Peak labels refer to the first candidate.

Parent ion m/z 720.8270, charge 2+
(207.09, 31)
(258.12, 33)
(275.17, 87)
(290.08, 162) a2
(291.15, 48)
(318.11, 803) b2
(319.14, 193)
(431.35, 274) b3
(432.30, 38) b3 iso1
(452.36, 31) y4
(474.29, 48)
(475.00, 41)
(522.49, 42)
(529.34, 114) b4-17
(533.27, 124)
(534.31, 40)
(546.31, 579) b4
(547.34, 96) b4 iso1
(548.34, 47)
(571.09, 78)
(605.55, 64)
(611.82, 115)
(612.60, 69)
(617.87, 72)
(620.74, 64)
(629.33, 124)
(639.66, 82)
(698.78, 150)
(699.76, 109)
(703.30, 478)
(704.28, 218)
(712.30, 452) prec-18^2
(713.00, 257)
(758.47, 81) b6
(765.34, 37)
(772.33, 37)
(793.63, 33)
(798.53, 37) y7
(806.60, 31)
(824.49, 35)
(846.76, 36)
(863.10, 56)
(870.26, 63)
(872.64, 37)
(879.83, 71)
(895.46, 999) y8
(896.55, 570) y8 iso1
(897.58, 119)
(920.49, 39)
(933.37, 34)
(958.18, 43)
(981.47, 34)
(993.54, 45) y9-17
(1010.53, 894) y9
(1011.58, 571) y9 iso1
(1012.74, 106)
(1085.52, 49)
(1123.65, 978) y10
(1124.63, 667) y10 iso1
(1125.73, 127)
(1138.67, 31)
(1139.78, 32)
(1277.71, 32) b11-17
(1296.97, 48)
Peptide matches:
1) [+26.0157]-YQIDPDAC[+57.0215]FSAK - 0.80

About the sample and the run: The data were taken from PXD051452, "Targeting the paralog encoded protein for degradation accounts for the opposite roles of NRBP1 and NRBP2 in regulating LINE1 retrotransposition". The sample material stems from Homo sapiens. Sample conditions: strain: MCF-7; material: cells; extract: immunoprecipitate, in-gel trypsin digest. Proteins were proteolysed with trypsin. Expect fragment mass errors of up to 0.5 m/z.